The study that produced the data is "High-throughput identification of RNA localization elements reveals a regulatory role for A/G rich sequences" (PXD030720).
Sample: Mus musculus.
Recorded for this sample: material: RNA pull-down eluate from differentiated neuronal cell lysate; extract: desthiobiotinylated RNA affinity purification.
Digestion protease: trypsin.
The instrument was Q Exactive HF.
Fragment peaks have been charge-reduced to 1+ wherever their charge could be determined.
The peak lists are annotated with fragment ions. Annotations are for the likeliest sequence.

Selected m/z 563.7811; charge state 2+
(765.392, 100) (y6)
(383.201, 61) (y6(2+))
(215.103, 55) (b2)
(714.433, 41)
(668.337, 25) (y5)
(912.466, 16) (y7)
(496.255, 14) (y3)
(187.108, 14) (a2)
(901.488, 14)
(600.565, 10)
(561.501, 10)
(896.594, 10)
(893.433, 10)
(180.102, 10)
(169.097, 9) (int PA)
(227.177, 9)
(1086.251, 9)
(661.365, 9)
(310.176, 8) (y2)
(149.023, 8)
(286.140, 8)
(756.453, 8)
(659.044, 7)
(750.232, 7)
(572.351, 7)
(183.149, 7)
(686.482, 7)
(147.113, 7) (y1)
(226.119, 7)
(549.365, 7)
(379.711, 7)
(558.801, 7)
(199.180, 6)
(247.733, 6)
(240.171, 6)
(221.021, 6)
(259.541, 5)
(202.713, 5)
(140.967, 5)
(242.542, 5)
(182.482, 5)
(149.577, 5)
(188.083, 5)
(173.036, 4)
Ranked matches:
  VDFPATWYK: 99%
Modifications: none
Chemical formula: C56H75N11O14
Precursor error: -1.6 ppm
Backbone bonds with an ion: 6 of 8
Source protein: Obscurin-like protein 1 (Obsl1, D3YYU8)
Measured neutral mass: 1125.548 Da
Stretches of unproven order: V1-D2, A5-T6